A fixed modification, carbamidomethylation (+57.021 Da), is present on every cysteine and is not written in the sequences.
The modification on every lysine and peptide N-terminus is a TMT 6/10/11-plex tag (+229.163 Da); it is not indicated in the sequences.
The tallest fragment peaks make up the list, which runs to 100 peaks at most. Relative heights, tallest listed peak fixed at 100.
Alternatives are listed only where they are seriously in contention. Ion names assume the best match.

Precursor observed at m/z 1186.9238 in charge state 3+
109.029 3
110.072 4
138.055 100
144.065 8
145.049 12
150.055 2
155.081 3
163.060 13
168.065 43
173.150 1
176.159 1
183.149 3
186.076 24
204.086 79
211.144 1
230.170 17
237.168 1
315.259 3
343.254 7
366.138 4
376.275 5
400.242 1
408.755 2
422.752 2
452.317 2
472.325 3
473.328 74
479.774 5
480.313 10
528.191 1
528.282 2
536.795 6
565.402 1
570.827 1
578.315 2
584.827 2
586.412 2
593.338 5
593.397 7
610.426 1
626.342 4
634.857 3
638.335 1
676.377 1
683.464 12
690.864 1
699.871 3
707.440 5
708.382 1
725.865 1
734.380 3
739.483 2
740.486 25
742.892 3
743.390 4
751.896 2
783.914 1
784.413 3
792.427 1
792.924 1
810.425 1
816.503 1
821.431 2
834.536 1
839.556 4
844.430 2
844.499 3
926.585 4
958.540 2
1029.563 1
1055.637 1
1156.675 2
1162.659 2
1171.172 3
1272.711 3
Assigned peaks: 376.275 [y1 +K], 473.328 [y2 +P], 237.168 [y2²⁺], 586.412 [y3 +L], 683.464 [y4 +P], 740.486 [y5 +G], 839.556 [y6 +V], 926.585 [y7 +S], 1055.637 [y8 +E], 1156.675 [y9 +T], 343.254 [b1 +L], 480.313 [b2 +H], 593.397 [b3 +I], 707.440 [b4 +N], 844.499 [b5 +H], 422.752 [b5²⁺], 958.540 [b6 +N], 479.774 [b6²⁺], 536.795 [b7²⁺ +N], 593.338 [b8²⁺ +L], 708.382 [b10²⁺ +TE], 751.896 [b11²⁺ +S], 528.282 [b7-NH3²⁺], 584.827 [b8-NH3²⁺], 634.857 [b9-H2O²⁺], 699.871 [b10-NH3²⁺], 742.892 [b11-H2O²⁺], 743.390 [b11-NH3²⁺], 792.427 [b12-H2O²⁺], 792.924 [b12-NH3²⁺], 821.431 [b13-NH3²⁺], 315.259 [a1], 452.317 [a2], 565.402 [a3], 816.503 [a5], 138.055 [HexNAc fragment oxonium], 144.065 [HexNAc fragment oxonium], 168.065 [HexNAc-2H2O oxonium], 186.076 [HexNAc-H2O oxonium], 204.086 [HexNAc oxonium], 366.138 [HexHexNAc oxonium], 528.191 [Hex2HexNAc oxonium], 1171.172 [Y0²⁺], 1272.711 [Y1²⁺], 155.081 [int. GP], 183.149 [int. PL-CO], 211.144 [int. PL], 110.072 [immonium H], 230.170 [whole tag]
ID: LHINHNN[+1216.4229]LTESVGPLPK selected as M+1 (0.90)
Modified residues: an N-glycan of composition HexNAc2Hex5 on N7
Theoretical neutral mass: 3556.7548 Da
Share of listed intensity explained: 88%
Backbone bonds with an ion: 16 of 16
Taxon: Homo sapiens
Precursor neutral mass: 3557.750 Da (M+1 peak)
Stretches of unproven order: none

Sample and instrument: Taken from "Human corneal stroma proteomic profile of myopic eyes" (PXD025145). Source organism: Homo sapiens. Sample details: run type: fraction series; material: corneal stroma tissue (surgical lenticule); clinical group: myopia; tmt channels: low myopia (3 pools) and high myopia (3 pools); fraction: fraction 14. The digesting enzyme was trypsin. The mass spectrometer used was Q Exactive, with HCD as the fragmentation method.